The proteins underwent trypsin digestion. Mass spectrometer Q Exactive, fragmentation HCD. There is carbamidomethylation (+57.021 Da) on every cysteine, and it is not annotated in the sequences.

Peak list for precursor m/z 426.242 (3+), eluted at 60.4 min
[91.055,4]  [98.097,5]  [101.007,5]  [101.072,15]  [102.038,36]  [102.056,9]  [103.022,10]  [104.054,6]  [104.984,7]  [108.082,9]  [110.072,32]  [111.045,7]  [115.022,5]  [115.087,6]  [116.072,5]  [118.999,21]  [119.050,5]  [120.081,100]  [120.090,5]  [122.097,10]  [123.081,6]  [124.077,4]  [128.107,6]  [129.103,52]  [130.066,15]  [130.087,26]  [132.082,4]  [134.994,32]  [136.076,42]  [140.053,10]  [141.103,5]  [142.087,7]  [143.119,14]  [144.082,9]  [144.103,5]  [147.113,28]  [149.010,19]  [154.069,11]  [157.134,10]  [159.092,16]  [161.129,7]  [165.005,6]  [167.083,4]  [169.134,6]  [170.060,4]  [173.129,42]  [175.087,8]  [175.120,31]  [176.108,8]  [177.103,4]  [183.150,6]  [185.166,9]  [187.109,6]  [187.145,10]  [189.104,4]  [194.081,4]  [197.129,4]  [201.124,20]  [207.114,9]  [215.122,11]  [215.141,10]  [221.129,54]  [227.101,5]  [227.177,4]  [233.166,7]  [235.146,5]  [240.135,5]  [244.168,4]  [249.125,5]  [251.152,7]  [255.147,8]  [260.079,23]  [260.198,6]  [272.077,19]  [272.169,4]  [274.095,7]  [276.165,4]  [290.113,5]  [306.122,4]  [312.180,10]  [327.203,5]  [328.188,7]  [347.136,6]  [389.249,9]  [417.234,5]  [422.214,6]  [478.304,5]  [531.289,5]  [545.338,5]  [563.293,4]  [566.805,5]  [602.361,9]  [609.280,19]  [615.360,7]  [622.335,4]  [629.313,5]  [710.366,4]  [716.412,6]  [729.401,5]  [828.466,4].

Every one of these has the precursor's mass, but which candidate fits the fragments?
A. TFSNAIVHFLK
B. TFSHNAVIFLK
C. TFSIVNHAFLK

C: TFSIVNHAFLK. b and y ions matched in the spectrum: 3 for A, 3 for B and 7 for C.

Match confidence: secure
Interpreted peaks: y1 +K 147.113; y2 +L 260.198; y4 +AF 478.304; y5 +H 615.360; y6 +N 729.401; y7 +V 828.466; b2 +TF 249.125; y1-H2O 129.103; y1-NH3 130.087; a2 221.129; internal IVN 327.203; internal VNHA 422.214; immonium H 110.072; immonium F 120.081